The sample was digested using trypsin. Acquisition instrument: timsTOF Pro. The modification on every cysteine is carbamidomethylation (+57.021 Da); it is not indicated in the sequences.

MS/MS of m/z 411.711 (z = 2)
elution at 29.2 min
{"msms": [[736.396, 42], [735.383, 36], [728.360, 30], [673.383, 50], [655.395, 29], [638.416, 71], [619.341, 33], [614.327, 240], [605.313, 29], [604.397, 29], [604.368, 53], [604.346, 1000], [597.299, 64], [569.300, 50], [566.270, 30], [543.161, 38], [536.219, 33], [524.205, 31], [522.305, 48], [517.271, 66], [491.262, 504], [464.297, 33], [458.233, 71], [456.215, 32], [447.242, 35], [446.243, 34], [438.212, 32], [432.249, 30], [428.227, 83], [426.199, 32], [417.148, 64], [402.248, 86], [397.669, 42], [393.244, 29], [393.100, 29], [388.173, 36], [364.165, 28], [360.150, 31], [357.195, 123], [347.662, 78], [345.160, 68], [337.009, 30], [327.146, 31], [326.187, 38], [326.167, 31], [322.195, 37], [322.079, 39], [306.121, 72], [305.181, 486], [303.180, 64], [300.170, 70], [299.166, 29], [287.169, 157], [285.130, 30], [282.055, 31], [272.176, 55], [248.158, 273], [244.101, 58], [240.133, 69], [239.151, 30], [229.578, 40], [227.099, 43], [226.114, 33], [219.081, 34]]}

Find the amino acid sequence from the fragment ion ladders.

A precursor at m/z 411.711 with charge 2+ means a neutral mass of 821.407 Da.

Beginning at water plus a proton (19.018), read the y ions from the C-terminus:
y2 248.158: +229.140 = possibly K + T (order not shown)
y3 305.181: +57.023 = G
y4 491.262: +186.081 = W
y5 604.346: +113.084 = L/I
y6 735.383: +131.037 = M
From the final y ion to the full peptide (MH+): 87.03 = S

What the steps support is SMLWG[gap 229.140]; they leave the rest open. Leu and Ile weigh the same, so both are written L.

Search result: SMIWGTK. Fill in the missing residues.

229.140: TK, 229.143 by calculation
Calculated mass 821.411 Da; observed 821.407 Da.

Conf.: 0.99
Identified fragments: 248.158 -> y2 | 305.181 -> y3 | 491.262 -> y4 | 604.346 -> y5 | 735.383 -> y6 | 219.081 -> b2 | 287.169 -> y3-18 | 272.176 -> int IW-28 | 300.170 -> int IW